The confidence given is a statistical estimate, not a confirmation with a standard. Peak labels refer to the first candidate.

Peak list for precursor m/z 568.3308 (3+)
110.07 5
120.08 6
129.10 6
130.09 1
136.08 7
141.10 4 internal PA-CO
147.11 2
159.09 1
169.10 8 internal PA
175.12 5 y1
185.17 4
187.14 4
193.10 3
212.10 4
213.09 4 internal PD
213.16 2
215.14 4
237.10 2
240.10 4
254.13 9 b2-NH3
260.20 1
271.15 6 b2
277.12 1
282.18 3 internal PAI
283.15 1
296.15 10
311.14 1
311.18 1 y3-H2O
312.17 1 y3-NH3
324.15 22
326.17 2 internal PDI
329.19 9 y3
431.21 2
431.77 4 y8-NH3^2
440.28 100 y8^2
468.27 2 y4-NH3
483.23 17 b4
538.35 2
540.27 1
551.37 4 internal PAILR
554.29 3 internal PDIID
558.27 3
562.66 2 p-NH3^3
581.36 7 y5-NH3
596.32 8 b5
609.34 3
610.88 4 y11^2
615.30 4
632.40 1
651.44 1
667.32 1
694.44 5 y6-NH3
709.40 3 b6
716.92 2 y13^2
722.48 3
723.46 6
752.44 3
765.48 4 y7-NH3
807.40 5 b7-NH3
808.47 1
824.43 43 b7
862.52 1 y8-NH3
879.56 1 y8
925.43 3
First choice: NRPDIIDPAILRPGR
Est. probability: 40%
Close rivals: NRPDILDPALLRPGR - 40%; NRPDLLDPALLRPGR - 15%
The sequence fits with Ile and with Leu.
Neutral mass: 1701.971 Da

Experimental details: Sampled organism(s): Homo sapiens. Precursor fragmentation: HCD.